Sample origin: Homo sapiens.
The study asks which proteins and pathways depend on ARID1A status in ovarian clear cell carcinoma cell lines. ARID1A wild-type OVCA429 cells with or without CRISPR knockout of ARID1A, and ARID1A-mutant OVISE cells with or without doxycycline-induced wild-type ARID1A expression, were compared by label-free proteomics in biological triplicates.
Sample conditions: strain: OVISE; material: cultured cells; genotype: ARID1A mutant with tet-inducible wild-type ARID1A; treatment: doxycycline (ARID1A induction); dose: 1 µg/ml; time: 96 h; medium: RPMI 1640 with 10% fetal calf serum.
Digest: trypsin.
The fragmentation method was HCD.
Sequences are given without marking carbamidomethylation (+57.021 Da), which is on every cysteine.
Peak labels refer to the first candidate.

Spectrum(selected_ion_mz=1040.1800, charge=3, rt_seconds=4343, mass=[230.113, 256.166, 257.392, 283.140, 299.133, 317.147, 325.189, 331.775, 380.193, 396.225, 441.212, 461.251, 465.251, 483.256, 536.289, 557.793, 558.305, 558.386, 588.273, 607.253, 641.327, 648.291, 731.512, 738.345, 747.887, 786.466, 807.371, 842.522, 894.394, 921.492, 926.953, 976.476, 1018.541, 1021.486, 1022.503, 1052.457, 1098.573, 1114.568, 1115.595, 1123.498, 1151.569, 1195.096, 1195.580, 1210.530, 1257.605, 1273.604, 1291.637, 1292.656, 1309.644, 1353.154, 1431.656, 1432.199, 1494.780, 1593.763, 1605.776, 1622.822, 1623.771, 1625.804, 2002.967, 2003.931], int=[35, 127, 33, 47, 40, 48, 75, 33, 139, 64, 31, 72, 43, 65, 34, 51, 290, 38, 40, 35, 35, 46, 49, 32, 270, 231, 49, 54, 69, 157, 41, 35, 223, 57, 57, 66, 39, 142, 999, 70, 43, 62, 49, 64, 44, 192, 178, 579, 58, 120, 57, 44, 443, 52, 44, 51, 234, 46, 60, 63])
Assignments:
internal ASA	230.113
b3	256.166
internal PGQ	283.140
internal ASAS	317.147
b4-H2O	325.189
internal QPPG	380.193
b5-H2O	396.225
y8^2+	461.251
b6-H2O	483.256
y10^2+	558.305
b8-H2O	641.327
y14^2+	747.887
y8	921.492
y9	1018.541
y10-NH3	1098.573
y10	1115.595
y21^2+	1151.569
y22^2+	1195.096
y25^2+	1309.644
y26^2+	1353.154
y28^2+	1432.199
y14	1494.780
y15	1622.822
b21	2003.931
Leading candidate: AIASASASASGPCVHQ(deam)QPPGQPPPPQLSSHR 60%; else AIASASASASGPCVHQQ(deam)PPGQPPPPQLSSHR 30%
Neutral mass: 3117.518 Da